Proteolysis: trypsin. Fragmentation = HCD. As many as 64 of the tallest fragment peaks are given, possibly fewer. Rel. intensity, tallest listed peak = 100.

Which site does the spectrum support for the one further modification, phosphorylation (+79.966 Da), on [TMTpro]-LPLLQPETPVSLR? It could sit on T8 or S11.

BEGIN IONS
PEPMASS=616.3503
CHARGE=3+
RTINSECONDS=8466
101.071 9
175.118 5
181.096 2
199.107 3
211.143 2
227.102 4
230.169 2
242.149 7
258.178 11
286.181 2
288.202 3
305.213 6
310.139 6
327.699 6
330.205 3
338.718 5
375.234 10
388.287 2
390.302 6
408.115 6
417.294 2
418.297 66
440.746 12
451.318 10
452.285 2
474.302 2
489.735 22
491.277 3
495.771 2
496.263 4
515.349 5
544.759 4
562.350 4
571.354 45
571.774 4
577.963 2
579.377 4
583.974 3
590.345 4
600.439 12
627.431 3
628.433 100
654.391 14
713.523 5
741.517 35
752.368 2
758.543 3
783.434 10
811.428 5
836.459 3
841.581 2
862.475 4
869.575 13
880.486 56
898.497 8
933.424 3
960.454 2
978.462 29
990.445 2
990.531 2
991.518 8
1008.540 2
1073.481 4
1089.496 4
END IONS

Position of the modification: T8. Written out: [TMTpro]-LPLLQPET[Phospho]PVSLR. y3 at 375.234, y4 at 474.302 and y5 at 571.354 can be explained by T8 but not by S11.

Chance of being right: 0.99
Peak identities:
  628.433 b3
  418.297 b1
  880.486 y8-98
  571.354 y5
  741.517 b4
  978.462 y8
  489.735 y8^2
  654.391 y6-98
  869.575 b5
  440.746 y8-98^2
  600.439 a3
  783.434 y7-98
  375.234 y3
  101.071 Q immonium
  242.149 internal LQ
  408.115 internal PET[Phospho]
  327.699 y6-98^2
  390.302 a1
  305.213 whole tag
  515.349 b2
  713.523 a4
  175.118 y1
  1089.496 y9-17
  544.759 y9-18^2
  227.102 internal PE
  288.202 y2
  199.107 internal PE-28
  452.285 internal PLLQ
  474.302 y4
  211.143 internal PL
  286.181 y5^2
  752.368 y6
  841.581 a5
  1008.540 y9-98
  960.454 y8-18